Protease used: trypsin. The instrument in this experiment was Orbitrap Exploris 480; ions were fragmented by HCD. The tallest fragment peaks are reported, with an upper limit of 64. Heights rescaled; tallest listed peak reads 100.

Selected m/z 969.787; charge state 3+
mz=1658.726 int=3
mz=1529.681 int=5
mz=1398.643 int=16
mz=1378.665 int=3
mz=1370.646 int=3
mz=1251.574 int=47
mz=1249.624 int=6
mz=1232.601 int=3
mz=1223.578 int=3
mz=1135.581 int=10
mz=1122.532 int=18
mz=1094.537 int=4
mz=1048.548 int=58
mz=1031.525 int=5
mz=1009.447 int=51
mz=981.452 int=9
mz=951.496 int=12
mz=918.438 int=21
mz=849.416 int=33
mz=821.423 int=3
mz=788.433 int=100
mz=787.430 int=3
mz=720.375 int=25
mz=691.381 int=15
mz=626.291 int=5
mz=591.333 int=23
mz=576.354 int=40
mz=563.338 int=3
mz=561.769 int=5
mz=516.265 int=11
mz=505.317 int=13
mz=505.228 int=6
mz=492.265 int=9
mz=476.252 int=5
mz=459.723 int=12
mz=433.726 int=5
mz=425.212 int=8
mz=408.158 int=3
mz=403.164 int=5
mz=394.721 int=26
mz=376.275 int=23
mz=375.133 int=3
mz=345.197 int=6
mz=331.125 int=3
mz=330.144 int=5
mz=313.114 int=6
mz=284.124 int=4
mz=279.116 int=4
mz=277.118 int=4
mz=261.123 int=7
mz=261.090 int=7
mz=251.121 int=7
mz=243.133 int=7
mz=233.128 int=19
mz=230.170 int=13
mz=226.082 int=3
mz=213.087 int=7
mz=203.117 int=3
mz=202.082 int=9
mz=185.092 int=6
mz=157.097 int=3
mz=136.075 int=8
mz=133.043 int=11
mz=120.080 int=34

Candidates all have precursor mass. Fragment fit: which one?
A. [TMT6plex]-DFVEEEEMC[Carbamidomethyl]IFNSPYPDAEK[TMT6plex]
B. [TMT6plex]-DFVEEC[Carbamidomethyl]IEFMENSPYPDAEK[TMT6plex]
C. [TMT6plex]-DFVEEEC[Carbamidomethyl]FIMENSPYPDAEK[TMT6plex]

Option B. Matching the b and y ions to the spectrum gives 17 for A, 23 for B and 20 for C.

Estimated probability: 99%
Labelled peaks: 120.080 is immonium F; 133.043 is immonium C(cam); 136.075 is immonium Y; 157.097 is int. SP-CO; 185.092 is int. SP; 202.082 is int. NS; 213.087 is int. PD; 230.170 is whole tag; 233.128 is int. PY-CO; 243.133 is int. IE; 251.121 is int. FM-CO; 261.090 is int. ME; 261.123 is int. PY; 277.118 is int. EF; 279.116 is int. FM; 284.124 is int. PDA; 313.114 is int. ENS-H2O; 331.125 is int. ENS; 345.197 is b1; 375.133 is int. MEN; 376.275 is y1; 394.721 is y5++; 403.164 is int. EC[Carbamidomethyl]I; 408.158 is int. EFM; 476.252 is y6++; 492.265 is b2; 505.228 is int. FVEE; 505.317 is y2; 516.265 is y7-NH3++; 563.338 is a3; 576.354 is y3; 591.333 is b3; 691.381 is y4; 720.375 is b4; 788.433 is y5; 821.423 is a5; 849.416 is b5; 951.496 is y6; 981.452 is a6; 1009.447 is b6; 1031.525 is y7-NH3; 1048.548 is y7; 1094.537 is a7; 1122.532 is b7; 1135.581 is y8; 1223.578 is a8; 1232.601 is y9-NH3; 1249.624 is y9; 1251.574 is b8; 1370.646 is a9; 1378.665 is y10; 1398.643 is b9; 1529.681 is b10; 1658.726 is b11